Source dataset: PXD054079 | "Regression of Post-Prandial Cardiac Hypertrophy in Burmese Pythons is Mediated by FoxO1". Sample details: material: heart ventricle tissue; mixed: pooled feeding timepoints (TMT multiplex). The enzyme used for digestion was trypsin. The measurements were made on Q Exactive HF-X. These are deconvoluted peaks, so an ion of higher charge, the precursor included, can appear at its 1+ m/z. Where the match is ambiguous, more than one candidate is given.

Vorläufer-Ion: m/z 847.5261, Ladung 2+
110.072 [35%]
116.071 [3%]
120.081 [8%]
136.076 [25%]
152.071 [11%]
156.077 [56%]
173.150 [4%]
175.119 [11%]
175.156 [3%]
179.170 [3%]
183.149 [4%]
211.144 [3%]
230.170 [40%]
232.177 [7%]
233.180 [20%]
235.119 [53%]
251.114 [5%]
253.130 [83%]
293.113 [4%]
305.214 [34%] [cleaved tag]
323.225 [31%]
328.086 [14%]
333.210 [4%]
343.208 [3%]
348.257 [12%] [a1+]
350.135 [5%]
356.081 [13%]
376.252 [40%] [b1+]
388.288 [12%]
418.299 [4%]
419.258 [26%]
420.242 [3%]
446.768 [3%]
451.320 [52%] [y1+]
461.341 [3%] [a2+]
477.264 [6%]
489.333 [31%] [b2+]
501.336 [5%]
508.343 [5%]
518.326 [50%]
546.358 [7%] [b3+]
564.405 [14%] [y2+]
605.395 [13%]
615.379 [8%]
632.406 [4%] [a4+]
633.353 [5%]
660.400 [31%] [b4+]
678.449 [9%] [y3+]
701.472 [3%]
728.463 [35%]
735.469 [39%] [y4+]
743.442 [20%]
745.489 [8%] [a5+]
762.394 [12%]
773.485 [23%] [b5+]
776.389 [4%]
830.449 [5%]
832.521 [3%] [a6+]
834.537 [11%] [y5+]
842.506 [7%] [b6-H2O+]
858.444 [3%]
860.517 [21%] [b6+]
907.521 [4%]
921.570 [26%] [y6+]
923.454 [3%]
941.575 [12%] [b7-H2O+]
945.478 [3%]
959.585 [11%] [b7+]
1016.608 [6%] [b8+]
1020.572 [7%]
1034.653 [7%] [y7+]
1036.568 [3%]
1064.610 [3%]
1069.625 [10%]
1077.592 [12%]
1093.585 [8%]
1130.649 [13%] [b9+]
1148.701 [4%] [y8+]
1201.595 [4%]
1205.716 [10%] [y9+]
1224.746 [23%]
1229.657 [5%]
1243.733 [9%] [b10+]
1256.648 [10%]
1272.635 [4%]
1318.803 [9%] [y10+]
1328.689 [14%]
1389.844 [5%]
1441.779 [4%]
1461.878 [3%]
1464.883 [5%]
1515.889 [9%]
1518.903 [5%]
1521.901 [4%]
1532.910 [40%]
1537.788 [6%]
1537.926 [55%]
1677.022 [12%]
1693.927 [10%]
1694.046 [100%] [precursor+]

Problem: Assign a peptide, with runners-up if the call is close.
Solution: (tmtpro)-ALGNISVGNLK(tmtpro)
Confidence in the match: confident